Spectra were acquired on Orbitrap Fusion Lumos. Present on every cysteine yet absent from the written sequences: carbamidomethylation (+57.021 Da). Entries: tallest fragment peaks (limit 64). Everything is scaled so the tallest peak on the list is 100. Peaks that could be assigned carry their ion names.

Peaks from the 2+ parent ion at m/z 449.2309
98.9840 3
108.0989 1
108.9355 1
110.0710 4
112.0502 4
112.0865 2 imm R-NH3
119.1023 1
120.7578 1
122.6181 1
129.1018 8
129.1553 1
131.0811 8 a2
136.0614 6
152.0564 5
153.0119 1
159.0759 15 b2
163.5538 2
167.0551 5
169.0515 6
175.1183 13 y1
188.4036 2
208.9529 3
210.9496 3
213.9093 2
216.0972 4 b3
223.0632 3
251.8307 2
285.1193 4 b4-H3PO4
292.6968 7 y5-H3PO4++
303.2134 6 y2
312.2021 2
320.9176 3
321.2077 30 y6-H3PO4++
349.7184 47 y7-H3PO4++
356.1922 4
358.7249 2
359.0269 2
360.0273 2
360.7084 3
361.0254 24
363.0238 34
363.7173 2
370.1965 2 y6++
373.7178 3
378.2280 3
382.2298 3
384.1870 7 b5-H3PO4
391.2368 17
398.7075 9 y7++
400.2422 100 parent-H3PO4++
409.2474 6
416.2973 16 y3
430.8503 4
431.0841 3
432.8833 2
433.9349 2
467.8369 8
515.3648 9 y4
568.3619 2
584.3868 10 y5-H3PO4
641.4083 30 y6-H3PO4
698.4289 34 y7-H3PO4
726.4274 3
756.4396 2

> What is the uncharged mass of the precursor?
From (m/z − 1.00728) × 2 we get 896.447 Da.

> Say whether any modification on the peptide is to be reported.
Yes, modified as follows: phosphorylation on S4.

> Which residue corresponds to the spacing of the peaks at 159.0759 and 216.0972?
The residue matching the gap of 57.0213 is glycine (G), residue mass 57.0215.

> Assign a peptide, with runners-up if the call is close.
#1 TGGS(ph)VLKR (prob. 0.99)

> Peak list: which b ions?
b2 and b3.

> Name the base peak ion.
The identity of the m/z 400.2422 peak is parent-H3PO4++: the whole peptide after loss of phosphoric acid.

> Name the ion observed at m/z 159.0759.
m/z 159.0759 corresponds to b2, i.e. the first 2 residues (TG), charge 1+.

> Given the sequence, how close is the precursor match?
The m/z calculates to 449.2313, so the error is -0.9 ppm.